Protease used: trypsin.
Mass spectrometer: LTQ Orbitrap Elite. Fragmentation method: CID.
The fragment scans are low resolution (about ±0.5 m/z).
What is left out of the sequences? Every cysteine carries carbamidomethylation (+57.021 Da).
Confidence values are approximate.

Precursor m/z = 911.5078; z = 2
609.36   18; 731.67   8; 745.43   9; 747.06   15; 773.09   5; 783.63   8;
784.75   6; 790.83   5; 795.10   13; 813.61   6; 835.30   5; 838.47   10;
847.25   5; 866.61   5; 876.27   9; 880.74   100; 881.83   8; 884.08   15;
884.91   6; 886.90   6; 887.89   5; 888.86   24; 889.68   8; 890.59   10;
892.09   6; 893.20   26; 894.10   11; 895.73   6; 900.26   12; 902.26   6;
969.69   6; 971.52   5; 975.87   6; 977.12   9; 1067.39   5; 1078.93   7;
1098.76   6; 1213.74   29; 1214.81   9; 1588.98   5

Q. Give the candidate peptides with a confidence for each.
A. LSEKRAQSVVDYLVSK (prob. 0.99)

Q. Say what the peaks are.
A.
y5	609.36
b13++	745.43
y13++	747.06
b14++	795.10
b7	813.61
b15++	838.47
a9	971.52
b10	1098.76
b11	1213.74
b11 isotope	1214.81
b14	1588.98

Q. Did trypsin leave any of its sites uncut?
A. The sequence shows 2: after K4 and R5.